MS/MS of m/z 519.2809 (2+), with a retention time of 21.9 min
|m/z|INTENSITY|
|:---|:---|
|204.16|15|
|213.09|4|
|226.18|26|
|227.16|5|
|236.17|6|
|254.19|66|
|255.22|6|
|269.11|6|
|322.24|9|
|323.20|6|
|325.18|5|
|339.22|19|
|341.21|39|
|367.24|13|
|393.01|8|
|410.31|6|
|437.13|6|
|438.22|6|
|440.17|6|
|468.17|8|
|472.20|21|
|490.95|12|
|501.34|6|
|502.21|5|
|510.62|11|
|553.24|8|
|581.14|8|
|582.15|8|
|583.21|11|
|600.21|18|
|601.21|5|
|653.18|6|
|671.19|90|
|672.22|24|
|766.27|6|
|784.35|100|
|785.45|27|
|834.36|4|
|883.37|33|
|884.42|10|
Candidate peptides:
1) GPVLAQMHGK | secure
Mods: none
Formula: C45H76N14O12S
Monoisotopic mass: 1036.5488 Da
Error: -1.5 ppm
Bonds covered: 8 of 9
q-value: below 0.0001
Protein: Pulcherriminic acid synthase (cypX, O34926)
Precursor neutral mass: 1036.547 Da
Order not shown by the fragments: G9-K10
Labelled peaks:
- 204.16: y2
- 226.18: a3
- 236.17: b3-H2O
- 254.19: b3
- 339.22: a4
- 341.21: y3
- 367.24: b4
- 393.01: y7(2+)
- 410.31: a5
- 472.20: y4
- 490.95: y9(2+)
- 583.21: y5-NH3
- 600.21: y5
- 601.21: y5 isotope
- 671.19: y6
- 672.22: y6 isotope
- 784.35: y7
- 785.45: y7 isotope
- 834.36: b8
- 883.37: y8
- 884.42: y8 isotope

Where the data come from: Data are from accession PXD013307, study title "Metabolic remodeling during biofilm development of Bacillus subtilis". The origin of the sample is Bacillus subtilis subsp. subtilis NCIB 3610 = ATCC 6051 = DSM 10. Recorded for this sample: strain: NCIB 3610; material: pellicle biofilm cells; time: 32 h. Digested with trypsin. Fragmented by HCD. Fragments were measured at unit resolution, so match them within 0.5 m/z.